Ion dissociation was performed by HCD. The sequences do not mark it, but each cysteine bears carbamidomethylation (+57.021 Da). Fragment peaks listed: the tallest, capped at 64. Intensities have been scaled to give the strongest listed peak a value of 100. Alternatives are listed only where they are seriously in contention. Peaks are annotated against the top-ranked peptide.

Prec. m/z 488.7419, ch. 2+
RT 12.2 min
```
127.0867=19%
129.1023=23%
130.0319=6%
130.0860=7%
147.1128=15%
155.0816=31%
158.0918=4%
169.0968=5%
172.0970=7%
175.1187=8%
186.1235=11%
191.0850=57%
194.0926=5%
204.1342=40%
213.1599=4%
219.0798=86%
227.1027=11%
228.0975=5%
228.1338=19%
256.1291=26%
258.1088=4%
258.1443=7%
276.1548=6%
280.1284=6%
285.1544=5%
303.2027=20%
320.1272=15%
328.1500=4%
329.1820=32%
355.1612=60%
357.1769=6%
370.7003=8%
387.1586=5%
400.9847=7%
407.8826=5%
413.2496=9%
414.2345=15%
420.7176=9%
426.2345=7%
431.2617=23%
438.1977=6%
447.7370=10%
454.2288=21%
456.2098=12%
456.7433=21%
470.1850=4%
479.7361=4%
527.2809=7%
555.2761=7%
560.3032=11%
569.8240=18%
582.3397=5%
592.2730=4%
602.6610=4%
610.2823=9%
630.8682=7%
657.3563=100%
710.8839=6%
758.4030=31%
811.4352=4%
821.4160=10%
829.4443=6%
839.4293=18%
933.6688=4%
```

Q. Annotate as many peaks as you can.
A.
129.1023 y1-H2O
130.0860 y1-NH3
147.1128 y1
155.0816 b2-CH4SO
186.1235 y2-H2O
191.0850 a2
204.1342 y2
219.0798 b2
227.1027 int PE
228.1338 int QV
256.1291 b3-CH4SO
258.1088 int EQ
285.1544 int QVG
303.2027 y3
320.1272 b3
328.1500 int TPE
329.1820 y6++
355.1612 int PEQ
357.1769 int EQV
370.7003 y7-H2O++
413.2496 y4-H2O
414.2345 y4-NH3
431.2617 y4
454.2288 int PEQV
456.2098 int TPEQ
456.7433 p-CH4SO++
479.7361 p-H2O++
560.3032 y5
610.2823 b6-CH4SO
657.3563 y6
758.4030 y7
811.4352 y8-H2O
829.4443 y8

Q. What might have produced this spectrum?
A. M(ox)ATPEQVGK
Assignment confidence: firm

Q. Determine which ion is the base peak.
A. Peak at m/z 657.3563, assigned y6: the last 6 residues (PEQVGK), charge 1+.

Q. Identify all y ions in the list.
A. y1, y2, y3, y4, y5, y6, y7 and y8.